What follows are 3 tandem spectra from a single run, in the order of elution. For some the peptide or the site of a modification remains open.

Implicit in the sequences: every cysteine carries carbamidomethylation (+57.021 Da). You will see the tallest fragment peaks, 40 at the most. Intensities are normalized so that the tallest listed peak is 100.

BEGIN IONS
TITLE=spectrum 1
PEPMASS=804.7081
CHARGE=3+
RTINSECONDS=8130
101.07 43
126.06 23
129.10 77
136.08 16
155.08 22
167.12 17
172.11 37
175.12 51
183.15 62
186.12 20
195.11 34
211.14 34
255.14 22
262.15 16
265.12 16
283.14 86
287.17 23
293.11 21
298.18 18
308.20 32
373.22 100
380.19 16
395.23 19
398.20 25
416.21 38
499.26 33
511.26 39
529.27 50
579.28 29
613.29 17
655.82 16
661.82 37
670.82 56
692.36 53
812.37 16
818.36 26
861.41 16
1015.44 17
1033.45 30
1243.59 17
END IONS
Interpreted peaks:
ion	m/z
y1	175.12
y3	373.22
b3	287.17
b4	416.21
b5	579.28
b6	692.36
y5-H3PO4	529.27
y8-H3PO4	818.36
y10-H3PO4	1033.45
y12-H3PO4	1243.59
y13-H3PO4²⁺	670.82
b4-H2O	398.20
internal-PGQ	283.14
internal-PLS	298.18
internal-PPL	308.20
internal-PGQP	380.19
internal-PPLS	395.23
imm Q	101.07
imm Y	136.08
What it could be:
- TGKEYIPGQPPLSQSSDSS(+79.97)PTR 0.80
- TGKEYIPGQPPLSQSSDS(+79.97)SPTR 0.15

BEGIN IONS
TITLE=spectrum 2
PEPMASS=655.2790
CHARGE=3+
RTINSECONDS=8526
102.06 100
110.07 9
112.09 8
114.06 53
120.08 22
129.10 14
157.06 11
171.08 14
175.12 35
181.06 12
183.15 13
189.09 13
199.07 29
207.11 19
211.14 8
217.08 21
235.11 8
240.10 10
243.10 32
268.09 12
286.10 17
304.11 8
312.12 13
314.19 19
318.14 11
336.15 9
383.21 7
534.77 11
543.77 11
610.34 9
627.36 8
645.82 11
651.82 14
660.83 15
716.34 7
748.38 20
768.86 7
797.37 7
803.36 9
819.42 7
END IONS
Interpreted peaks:
ion	m/z
y1	175.12
y5	627.36
y5²⁺	314.19
b1	114.06
b2	243.10
y5-NH3	610.34
y10-H3PO4²⁺	543.77
y12-H3PO4²⁺	660.83
y14-H3PO4²⁺	768.86
b3-H2O	312.12
internal-ESS-H2O	286.10
internal-ESS	304.11
internal-SFT-H2O	318.14
internal-SFT	336.15
imm E	102.06
imm R-NH3	112.09
imm F	120.08
What it could be:
- (+42.01)-AESSESFTMASS(+79.97)PAQRR 0.70
- (+42.01)-AESSESFTMAS(+79.97)SPAQRR 0.10
- (+42.01)-AESSESFT(+79.97)MASSPAQRR 0.05

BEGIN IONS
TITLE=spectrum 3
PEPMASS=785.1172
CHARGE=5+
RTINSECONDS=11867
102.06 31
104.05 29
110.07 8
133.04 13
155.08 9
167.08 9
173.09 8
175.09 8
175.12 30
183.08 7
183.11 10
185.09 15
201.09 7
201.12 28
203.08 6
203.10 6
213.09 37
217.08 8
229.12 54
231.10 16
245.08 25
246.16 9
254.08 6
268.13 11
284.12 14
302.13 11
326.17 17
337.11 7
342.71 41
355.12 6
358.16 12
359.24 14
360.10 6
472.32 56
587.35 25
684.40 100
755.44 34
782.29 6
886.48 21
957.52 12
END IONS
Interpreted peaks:
ion	m/z
y1	175.12
y2	246.16
y3	359.24
y4	472.32
y5	587.35
y6	684.40
y6²⁺	342.71
y7	755.44
y8	886.48
y9	957.52
b2	229.12
b3	358.16
a2	201.12
internal-AT-H2O	155.08
internal-PS-H2O	167.08
internal-AT	173.09
internal-AM-CO	175.09
internal-EA-H2O	183.08
internal-PS	185.09
internal-EA	201.09
internal-AM	203.08
internal-TE-CO	203.10
internal-PD	213.09
internal-DT	217.08
internal-TE	231.10
internal-DE	245.08
internal-APD	284.12
internal-TEA	302.13
internal-PDI	326.17
internal-DDE	360.10
imm E	102.06
imm M	104.05
imm H	110.07
imm C(cam)	133.04
What it could be:
- IDEPST(+79.97)PYHSMMGDDEDACSDTEATEAMAPDILAR 0.35
- IDEPSTPYHS(+79.97)MMGDDEDACSDTEATEAMAPDILAR 0.15
- IDEPS(+79.97)TPYHSMMGDDEDACSDTEATEAMAPDILAR 0.15
- IDEPSTPYHSMMGDDEDACS(+79.97)DTEATEAMAPDILAR 0.10

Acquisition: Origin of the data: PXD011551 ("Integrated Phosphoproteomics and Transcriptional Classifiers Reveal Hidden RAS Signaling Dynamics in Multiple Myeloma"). The sample originates from Homo sapiens. Recorded for this sample: health: multiple myeloma; strain: MM.1S; extract: phosphopeptide enrichment (Fe3+-IMAC). Peptides were generated by digestion with trypsin. Recorded with HCD fragmentation (instrument: Q Exactive Plus).